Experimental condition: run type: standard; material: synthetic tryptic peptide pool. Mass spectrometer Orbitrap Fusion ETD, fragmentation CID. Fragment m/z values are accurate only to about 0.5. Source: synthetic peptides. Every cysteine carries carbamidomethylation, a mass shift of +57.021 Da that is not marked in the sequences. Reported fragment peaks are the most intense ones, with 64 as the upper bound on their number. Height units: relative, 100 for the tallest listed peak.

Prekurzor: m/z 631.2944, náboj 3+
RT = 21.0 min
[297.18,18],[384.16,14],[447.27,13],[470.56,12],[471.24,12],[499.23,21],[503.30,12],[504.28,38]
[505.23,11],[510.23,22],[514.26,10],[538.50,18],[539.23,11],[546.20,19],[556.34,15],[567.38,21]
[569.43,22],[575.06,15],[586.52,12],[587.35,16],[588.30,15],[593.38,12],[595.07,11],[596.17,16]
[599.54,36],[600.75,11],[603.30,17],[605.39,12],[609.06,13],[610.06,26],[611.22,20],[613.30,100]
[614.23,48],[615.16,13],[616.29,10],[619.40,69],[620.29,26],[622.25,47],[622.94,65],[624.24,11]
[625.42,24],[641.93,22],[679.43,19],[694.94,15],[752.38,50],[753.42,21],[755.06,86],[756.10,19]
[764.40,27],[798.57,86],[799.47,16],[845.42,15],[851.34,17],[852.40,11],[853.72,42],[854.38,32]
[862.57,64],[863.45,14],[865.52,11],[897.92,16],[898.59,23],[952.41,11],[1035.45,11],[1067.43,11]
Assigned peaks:
- b3, 297.18
- b4, 384.16
- y4, 504.28
- y4 13C, 505.23
- b10²⁺, 514.26
- parent-H2O³⁺, 625.42
- y11²⁺, 641.93
- b13²⁺, 694.94
- y13²⁺, 755.06
- y6, 764.40
- y14²⁺, 798.57
- y15²⁺, 862.57
- y7, 865.52
- y16²⁺, 897.92
- y8, 952.41
- y9, 1067.43
Putative IDs:
* PAQSPESKDSTEMSLER (99%)
Elemental formula: C76H126N22O32S | Calculated mass: 1890.8629 Da | Precursor mass error: -0.8 ppm | Precursor neutral mass: 1890.861 Da | Termini: one end was not made by the enzyme | Residues whose order the peaks leave open: P5-E6, S7-K8, E12-M13, S14-R17